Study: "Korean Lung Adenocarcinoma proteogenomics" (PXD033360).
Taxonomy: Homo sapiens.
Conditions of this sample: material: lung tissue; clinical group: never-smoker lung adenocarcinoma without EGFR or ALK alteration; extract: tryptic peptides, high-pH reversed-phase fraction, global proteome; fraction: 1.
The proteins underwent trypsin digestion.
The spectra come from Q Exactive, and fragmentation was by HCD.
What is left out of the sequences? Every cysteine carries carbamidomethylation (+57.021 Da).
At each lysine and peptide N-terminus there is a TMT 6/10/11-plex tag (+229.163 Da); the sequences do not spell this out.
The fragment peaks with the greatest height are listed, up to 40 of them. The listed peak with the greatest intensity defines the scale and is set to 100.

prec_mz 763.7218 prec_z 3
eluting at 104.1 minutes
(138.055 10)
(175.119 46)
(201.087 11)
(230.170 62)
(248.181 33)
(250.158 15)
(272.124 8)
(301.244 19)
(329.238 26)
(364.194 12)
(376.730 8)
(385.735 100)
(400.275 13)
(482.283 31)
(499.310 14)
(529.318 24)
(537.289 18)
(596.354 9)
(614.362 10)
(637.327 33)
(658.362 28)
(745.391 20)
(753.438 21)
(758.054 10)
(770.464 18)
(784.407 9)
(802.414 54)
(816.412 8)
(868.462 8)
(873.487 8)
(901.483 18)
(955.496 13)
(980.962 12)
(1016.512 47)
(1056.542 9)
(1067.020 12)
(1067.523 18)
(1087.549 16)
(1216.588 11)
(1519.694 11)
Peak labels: 175.119: y1 +R; 499.310: y4 +PAR; 250.158: y4(2+); 770.464: y7 +GTL; 385.735: y7(2+); 537.289: y10(2+) +TSD; 637.327: y12(2+) +AE; 980.962: y19(2+); 329.238: b1 +V; 400.275: b2 +A; 529.318: b3 +E; 658.362: b4 +E; 745.391: b5 +S; 802.414: b6 +G; 901.483: b7 +V; 1016.512: b8 +D; 1087.549: b9 +A; 1216.588: b10 +E; 1519.694: b13 +TSD; 482.283: y4-17; 753.438: y7-17; 376.730: y7-18(2+); 868.462: y8-17; 955.496: y9-17; 1056.542: y10-17; 784.407: b6-18; 301.244: a1; 873.487: a7; 758.054: precursor-17(3+); 201.087: int(AE); 272.124: int(GVD); 230.170: cleaved tag
Matches:
#1 VAEESGVDAETSDGTLPARR, secure, 99%
PTMs: only the fixed ones
Molecular formula: C91[13C]4H158N27[15N]O37
Calculated mass: 2288.1447 Da
Intensity explained: 87%
Bonds covered: 13 of 19
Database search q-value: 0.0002